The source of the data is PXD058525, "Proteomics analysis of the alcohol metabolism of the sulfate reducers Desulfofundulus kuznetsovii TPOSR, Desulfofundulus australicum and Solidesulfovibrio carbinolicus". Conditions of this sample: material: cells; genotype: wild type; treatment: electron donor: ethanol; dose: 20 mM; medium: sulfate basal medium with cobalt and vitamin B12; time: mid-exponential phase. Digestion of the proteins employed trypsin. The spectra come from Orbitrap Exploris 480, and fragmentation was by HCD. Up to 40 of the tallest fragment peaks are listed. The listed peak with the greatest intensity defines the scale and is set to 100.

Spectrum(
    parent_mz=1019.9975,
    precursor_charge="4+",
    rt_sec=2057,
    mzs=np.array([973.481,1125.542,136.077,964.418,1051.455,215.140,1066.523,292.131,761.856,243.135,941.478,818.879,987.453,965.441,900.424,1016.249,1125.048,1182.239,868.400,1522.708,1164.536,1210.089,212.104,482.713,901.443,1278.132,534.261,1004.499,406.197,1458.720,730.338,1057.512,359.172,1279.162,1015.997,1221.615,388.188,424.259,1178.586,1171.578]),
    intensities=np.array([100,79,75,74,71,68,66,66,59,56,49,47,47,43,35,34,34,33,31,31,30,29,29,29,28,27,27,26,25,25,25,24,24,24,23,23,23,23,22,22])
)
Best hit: EIYQPWHTFKDNVGISTDPIVNPNFISPHNFM[+15.9949]M[+15.9949]R - probable
Modified residues: oxidation on M32 and oxidation on M33
Molecular formula: C185H270N48O53S2
Intensity explained: 81%
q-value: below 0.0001
Source protein: Adenylyl-sulfate reductase subunit alpha (aprA, A0A4P6HRV0)
Residues: 510-543
Neutral mass: 4075.961 Da
Stretches of unproven order: E1-I2, P5-V13, G14-I15, S16-D18, P19-I20, P23-F25, P28-R34
Fragment annotation: [(964.418, "y7"), (482.713, "y7++"), (1051.455, "y8"), (1164.536, "y9"), (1522.708, "y12"), (761.856, "y12++"), (818.879, "y13++"), (868.400, "y14++"), (973.481, "y16++"), (1125.048, "y19++"), (1210.089, "y21++"), (243.135, "b2"), (406.197, "b3"), (534.261, "b4"), (1066.523, "b18++"), (1171.578, "b20++"), (1278.132, "b22++"), (900.424, "y7-CH4SO"), (987.453, "y8-CH4SO"), (941.478, "y16-CH4SO++"), (388.188, "b3-H2O"), (1057.512, "b18-H2O++"), (215.140, "a2"), (212.104, "internal-NP"), (292.131, "internal-YQ"), (359.172, "internal-PNF"), (424.259, "internal-PIVN"), (136.077, "Imm-Y"), (1125.542, "y19++ iso1")]